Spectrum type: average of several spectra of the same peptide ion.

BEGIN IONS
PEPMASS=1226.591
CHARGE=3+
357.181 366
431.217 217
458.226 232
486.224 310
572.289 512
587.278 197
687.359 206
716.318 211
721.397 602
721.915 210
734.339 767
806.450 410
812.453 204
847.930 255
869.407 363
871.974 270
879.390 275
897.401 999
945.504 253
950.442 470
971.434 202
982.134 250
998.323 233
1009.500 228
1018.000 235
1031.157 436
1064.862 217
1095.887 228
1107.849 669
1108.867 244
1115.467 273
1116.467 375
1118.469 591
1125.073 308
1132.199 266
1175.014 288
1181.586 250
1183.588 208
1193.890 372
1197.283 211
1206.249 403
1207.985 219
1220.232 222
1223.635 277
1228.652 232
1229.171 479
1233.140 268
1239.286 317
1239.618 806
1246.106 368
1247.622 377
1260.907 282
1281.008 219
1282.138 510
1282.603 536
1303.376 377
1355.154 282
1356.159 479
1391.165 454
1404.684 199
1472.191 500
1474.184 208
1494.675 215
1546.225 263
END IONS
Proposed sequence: VWAETFYAM(ox)AENN(deam)VM(ox)FEGILLKPSMVTPGAEAK (confidence 0.65) / VWAETFYAM(ox)AEN(deam)NVM(ox)FEGILLKPSMVTPGAEAK (confidence 0.20) / something else (confidence 0.15)
The doubt is over which residue is modified.
Assignments for the leading candidate:
b7: 897.401
b6: 734.339
y30(3+): 1107.849
y14(2+): 721.397
y6: 572.289
y24(2+): 1282.138
b8-H2O: 950.442
y26(2+): 1391.165
y16(2+): 806.450
b9 M+1: 1116.467
b3: 357.181
a7: 869.407
b4: 486.224
y21(2+): 1125.073
b7-H2O: 879.390
b9: 1115.467
y28(2+): 1546.225
y19(2+): 1018.000
y5-NH3: 458.226
y19-NH3(2+): 1009.500
b26-NH3(2+): 1494.675
b6-H2O: 716.318
b5: 587.278

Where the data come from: Biological source: Zea mays. Peptides were fragmented with CID.